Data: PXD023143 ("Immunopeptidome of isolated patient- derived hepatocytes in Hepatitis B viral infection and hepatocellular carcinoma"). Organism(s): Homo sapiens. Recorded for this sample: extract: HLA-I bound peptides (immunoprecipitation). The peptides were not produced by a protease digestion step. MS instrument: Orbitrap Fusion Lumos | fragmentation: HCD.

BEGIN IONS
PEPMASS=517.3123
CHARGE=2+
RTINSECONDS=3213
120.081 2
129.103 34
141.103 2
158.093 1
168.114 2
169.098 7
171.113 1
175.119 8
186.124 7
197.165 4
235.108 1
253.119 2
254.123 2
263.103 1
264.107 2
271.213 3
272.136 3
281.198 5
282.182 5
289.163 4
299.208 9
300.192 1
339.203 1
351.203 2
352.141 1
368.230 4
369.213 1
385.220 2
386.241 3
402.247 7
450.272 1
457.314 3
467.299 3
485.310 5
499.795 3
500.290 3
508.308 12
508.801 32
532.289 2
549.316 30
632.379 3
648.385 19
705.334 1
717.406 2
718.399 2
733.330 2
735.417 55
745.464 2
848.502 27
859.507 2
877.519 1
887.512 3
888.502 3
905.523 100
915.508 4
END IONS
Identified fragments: 120.081 imm(F); 158.093 y1-NH3; 168.114 b2-H2O; 169.098 b2-NH3; 171.113 int(GL); 175.119 y1; 186.124 b2; 271.213 a3; 272.136 y2-NH3; 281.198 b3-H2O; 282.182 b3-NH3; 289.163 y2; 299.208 b3; 300.192 int(LSV); 368.230 b4-H2O; 369.213 b4-NH3; 385.220 y3-NH3; 386.241 b4; 402.247 y3; 457.314 a5; 467.299 b5-H2O; 485.310 b5; 508.308 parent-H2O++; 508.801 parent-NH3++; 532.289 y4-NH3; 549.316 y4; 632.379 b6; 648.385 y5; 717.406 y6-H2O; 735.417 y6; 745.464 b7; 848.502 y7; 859.507 b8; 887.512 y8-H2O; 888.502 y8-NH3; 905.523 y8
Best hit: KGLSVFLNR (prob. 0.99)
PTMs: none | Formula: C47H80N14O12 | Precursor error: +2.0 ppm | Matched intensity: 85% | Bonds covered: 8 of 8 | Protein: Transmembrane glycoprotein NMB (GPNMB, Q14956) | Position in protein: 539-547 | Protein's organism: Homo sapiens | Observed mass: 1032.610 Da | Order taken from the database: none